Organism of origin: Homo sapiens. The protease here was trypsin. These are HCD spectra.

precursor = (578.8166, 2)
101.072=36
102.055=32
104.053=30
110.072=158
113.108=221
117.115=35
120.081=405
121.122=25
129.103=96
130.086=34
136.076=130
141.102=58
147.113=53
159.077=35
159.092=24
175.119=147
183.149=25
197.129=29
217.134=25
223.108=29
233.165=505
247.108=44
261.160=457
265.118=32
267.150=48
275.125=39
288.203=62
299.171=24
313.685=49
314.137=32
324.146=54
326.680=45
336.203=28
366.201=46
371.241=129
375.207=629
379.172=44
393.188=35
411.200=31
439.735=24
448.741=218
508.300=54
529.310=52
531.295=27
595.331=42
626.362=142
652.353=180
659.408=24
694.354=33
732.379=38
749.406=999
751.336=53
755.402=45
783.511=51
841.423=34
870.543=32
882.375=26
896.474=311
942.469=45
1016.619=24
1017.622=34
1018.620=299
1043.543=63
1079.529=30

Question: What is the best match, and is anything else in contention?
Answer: IFFPGSHPVR (0.99)

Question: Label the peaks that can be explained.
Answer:
mz,ion
175.119,y1
371.241,y3
508.300,y4
595.331,y5
652.353,y6
326.680,y6^2
749.406,y7
375.207,y7^2
896.474,y8
448.741,y8^2
1043.543,y9
261.160,b2
732.379,y7-NH3
366.201,y7-H2O^2
439.735,y8-H2O^2
233.165,a2
197.129,internal PV
379.172,internal PGSH
110.072,imm H
120.081,imm F
Likely co-fragmented peptide: SHSVPENMVEPPLSGR, charge 3, m/z 579.29; its peaks: b4 411.200, y5 529.310, y6 626.362, b7 751.336, y7 755.402, b8 882.375